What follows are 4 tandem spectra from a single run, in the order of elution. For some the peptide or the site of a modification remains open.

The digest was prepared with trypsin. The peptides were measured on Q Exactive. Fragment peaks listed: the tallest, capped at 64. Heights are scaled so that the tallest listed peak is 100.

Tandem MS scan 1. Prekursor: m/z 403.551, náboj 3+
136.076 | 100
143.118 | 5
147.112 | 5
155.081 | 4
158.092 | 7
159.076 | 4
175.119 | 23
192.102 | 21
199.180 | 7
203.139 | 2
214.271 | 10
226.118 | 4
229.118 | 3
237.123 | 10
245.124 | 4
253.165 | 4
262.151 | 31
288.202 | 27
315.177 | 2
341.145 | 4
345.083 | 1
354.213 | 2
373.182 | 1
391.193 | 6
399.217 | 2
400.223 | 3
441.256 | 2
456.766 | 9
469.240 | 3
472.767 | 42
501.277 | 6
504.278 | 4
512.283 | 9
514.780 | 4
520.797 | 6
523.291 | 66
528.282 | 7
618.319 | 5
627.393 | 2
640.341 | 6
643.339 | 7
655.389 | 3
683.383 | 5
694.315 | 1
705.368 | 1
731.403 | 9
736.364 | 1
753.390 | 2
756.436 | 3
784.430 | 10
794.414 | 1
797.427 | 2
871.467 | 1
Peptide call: YTGRLNLESR
How sure: secure, 99%
Theoretical neutral mass: 1207.6309 Da
Ions assigned:
  136.076 Y immonium
  158.092 y1-NH3
  159.076 internal-TG
  175.119 y1
  237.123 a2
  245.124 y2-NH3
  262.151 y2
  315.177 internal-TGR
  373.182 y3-H2O
  391.193 y3
  441.256 internal-GRLN
  472.767 y8^2
  504.278 y4
  514.780 y9-NH3^2
  523.291 y9^2
  618.319 y5
  705.368 b6
  731.403 y6

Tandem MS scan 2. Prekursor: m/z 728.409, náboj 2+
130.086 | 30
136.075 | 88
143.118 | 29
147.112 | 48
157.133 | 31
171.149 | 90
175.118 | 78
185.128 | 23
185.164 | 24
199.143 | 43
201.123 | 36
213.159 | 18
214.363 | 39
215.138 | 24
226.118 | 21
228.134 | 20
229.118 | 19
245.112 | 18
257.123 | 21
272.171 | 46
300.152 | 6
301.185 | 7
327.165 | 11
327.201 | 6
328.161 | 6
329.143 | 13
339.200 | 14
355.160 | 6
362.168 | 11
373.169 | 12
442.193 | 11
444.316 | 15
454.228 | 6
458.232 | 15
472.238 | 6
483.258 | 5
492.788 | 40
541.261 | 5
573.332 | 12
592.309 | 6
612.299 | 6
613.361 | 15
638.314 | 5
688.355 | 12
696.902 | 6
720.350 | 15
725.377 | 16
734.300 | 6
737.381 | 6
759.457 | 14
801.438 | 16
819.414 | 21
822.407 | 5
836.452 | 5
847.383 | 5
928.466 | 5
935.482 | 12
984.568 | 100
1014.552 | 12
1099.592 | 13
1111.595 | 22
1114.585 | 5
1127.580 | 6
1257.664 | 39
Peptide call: VVGTDPQTDVALIK
How sure: probable, 90%
Theoretical neutral mass: 1454.7981 Da
Ions assigned:
  130.086 y1-NH3
  147.112 y1
  171.149 a2
  199.143 b2
  327.165 internal-PQT
  339.200 b4-H2O
  373.169 internal-VGTD
  442.193 internal-TDPQ
  444.316 y4
  454.228 b5-H2O
  472.238 b5
  492.788 y9^2
  541.261 internal-PQTDV
  592.309 y11-NH3^2
  612.299 internal-PQTDVA
  759.457 y7
  984.568 y9
  1099.592 y10
  1257.664 y12

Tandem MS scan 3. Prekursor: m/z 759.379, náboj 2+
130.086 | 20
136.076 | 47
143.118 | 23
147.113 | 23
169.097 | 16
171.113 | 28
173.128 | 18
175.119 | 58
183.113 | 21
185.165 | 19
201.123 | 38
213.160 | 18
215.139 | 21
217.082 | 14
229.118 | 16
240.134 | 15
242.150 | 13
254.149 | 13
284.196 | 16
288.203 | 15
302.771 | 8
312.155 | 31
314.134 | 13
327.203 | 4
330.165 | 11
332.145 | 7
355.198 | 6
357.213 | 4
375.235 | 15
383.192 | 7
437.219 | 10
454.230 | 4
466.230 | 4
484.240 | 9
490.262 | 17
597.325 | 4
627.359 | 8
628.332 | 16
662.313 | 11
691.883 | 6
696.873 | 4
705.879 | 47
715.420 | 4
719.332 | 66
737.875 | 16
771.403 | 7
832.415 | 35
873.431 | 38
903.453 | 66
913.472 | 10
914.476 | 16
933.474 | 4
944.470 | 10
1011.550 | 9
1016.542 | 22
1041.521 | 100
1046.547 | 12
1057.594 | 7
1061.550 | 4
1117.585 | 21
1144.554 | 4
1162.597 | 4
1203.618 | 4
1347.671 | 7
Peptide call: LSEFPAPTEEEIR
How sure: probable, 95%
Theoretical neutral mass: 1516.7409 Da
Ions assigned:
  173.128 a2
  175.119 y1
  183.113 b2-H2O
  201.123 b2
  288.203 y2
  312.155 b3-H2O
  330.165 b3
  437.219 y7^2
  873.431 y7
  944.470 y8
  1041.521 y9

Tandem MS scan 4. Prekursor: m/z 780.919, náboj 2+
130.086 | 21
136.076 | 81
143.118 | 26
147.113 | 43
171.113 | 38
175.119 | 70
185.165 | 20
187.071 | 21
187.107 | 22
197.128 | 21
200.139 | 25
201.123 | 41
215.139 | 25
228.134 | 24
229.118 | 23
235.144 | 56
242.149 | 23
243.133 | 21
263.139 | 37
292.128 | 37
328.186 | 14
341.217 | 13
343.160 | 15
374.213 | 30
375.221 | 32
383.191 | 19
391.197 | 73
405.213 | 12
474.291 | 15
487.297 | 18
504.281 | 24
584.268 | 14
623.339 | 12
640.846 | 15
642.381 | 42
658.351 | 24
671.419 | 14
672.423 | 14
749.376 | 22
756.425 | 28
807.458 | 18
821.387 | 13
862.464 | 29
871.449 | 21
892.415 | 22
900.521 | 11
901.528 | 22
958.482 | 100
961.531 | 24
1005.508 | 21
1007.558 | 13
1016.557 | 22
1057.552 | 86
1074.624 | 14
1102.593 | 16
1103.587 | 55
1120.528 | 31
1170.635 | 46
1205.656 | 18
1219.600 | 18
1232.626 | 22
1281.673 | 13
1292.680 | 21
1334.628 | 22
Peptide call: GETQALVISTLGSER
How sure: uncertain, 55%
Close rivals: VTGSGKIMREQAGAR, outside chance, 5%
More than one sequence is compatible with the scan.
Ions assigned for the first candidate:
  175.119 y1
  187.071 b2
  391.197 y3
  749.376 y7
  862.464 y8
  961.531 y9
  1074.624 y10
  1170.635 b12